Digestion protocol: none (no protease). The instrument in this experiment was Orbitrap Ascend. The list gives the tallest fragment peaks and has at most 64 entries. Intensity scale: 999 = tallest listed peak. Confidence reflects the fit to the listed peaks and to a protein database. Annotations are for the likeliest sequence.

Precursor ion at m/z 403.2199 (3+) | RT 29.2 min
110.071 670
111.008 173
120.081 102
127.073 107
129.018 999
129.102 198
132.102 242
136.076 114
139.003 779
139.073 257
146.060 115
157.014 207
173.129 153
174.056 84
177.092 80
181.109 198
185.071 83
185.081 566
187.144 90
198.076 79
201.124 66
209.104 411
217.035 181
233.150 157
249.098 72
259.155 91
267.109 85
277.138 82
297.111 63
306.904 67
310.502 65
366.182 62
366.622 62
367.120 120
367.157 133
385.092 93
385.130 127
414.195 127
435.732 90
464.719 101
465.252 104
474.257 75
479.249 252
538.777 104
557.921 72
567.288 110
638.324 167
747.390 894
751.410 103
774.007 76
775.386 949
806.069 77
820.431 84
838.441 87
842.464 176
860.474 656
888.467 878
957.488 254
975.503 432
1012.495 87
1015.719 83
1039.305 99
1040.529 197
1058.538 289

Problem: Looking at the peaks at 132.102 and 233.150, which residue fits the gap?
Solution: The step is 101.048; threonine (T) has residue mass 101.048 and matches it.

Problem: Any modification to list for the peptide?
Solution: No modifications to list.

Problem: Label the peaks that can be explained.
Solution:
m/z 775.386: b7
m/z 747.390: a7
m/z 888.467: b8
m/z 110.071: H immonium
m/z 860.474: a8
m/z 975.503: b9
m/z 209.104: b2
m/z 1058.538: b10-H2O
m/z 957.488: b9-H2O
m/z 479.249: b9-H2O++
m/z 132.102: y1
m/z 181.109: a2
m/z 638.324: b6
m/z 233.150: y2
m/z 538.777: b10++
m/z 435.732: b8-H2O++

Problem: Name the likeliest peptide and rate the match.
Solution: {"HAKATEHLSTL": "99%"}

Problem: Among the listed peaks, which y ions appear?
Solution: y1 and y2.